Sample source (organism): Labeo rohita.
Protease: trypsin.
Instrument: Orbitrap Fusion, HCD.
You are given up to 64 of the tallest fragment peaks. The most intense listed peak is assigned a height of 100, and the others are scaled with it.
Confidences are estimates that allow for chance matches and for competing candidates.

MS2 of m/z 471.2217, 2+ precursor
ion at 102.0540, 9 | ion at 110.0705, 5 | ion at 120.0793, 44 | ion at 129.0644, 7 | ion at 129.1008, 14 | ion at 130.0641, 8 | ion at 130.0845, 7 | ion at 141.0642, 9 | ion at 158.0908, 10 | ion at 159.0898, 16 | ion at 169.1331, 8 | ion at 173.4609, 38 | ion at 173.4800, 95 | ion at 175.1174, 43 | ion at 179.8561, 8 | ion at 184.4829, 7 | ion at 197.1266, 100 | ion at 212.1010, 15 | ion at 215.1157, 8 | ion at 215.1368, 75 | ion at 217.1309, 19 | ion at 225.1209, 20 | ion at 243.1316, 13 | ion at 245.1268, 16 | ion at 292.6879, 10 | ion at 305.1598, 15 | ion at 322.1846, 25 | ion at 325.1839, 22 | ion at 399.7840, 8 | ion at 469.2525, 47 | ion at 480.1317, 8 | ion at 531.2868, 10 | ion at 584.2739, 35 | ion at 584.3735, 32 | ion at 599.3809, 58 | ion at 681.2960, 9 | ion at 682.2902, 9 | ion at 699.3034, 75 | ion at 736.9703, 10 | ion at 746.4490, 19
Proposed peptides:
* ELDDFFR (0.99)
Modifications: none | Formula: C43H60N10O14 | Error: -0.2 ppm | Cleavages seen: 5 of 6 | Precursor neutral mass: 940.429 Da | Stretches of unproven order: E1-L2
Matched peaks: 102.0540 is a1, 120.0793 is imm. F, 158.0908 is y1-NH3, 175.1174 is y1, 215.1368 is a2, 225.1209 is b2-H2O, 243.1316 is b2, 305.1598 is y2-NH3, 322.1846 is y2, 469.2525 is y3, 584.2739 is y4, 681.2960 is y5-H2O, 699.3034 is y5